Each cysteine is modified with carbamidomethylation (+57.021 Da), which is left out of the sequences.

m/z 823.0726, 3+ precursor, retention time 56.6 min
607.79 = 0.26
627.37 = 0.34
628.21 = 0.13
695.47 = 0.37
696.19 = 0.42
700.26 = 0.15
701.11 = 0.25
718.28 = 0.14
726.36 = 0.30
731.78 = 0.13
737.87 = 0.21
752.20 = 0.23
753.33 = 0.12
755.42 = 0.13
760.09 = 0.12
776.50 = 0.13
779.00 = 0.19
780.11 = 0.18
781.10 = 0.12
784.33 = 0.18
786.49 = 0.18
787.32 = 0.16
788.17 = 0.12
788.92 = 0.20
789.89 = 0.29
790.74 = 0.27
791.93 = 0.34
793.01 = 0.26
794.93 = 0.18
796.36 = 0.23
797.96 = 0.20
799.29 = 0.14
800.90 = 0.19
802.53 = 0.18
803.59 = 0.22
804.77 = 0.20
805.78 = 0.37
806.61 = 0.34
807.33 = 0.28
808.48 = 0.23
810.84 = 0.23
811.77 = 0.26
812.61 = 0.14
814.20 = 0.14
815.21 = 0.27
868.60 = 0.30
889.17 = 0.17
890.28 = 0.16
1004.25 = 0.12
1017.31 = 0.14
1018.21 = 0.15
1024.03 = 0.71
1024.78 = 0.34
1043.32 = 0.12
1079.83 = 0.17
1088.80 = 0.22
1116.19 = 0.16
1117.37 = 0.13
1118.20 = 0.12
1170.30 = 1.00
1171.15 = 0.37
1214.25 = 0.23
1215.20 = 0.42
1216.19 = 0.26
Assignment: KYEPTIGVEVHPLDFYTNCGK (firm)
Theoretical neutral mass: 2466.1889 Da
Mass error: +2.8 ppm
Bonds covered: 7 of 20
Observed mass: 2466.196 Da
Order not fixed by the main ion series: P4-I6, G7-H11, P12-L13, F15-K21
Fragment matches:
1004.25,y(8)
607.79,y(10)²⁺
868.60,y(15)²⁺
1024.03,y(18)²⁺
1088.80,y(19)²⁺
1170.30,y(20)²⁺
627.37,b(11)²⁺
789.89,b(14)²⁺

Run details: Digestion: trypsin. Fragmentation by CID. Expect fragment mass errors of up to 0.5 m/z.